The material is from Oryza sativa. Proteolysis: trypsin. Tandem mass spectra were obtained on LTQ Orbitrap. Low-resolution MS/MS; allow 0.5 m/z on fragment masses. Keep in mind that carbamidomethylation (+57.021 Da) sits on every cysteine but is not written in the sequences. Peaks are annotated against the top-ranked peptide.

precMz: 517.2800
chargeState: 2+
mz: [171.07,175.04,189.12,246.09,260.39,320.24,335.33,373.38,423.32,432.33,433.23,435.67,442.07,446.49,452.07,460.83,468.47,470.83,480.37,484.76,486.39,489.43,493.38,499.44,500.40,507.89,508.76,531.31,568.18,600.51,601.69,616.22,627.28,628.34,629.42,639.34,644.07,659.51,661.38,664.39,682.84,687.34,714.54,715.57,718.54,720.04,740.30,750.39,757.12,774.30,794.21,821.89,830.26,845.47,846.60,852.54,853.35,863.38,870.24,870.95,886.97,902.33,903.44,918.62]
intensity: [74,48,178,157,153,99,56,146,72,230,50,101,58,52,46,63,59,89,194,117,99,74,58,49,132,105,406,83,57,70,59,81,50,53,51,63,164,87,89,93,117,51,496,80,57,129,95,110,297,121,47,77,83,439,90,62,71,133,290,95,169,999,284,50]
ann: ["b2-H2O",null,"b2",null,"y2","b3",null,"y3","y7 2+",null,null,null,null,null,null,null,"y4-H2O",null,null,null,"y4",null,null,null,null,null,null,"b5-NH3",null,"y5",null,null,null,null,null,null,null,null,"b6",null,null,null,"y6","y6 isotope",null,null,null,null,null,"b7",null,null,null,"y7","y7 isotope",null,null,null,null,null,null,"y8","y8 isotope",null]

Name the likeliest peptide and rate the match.
MGMNNILLK (prob. 99%)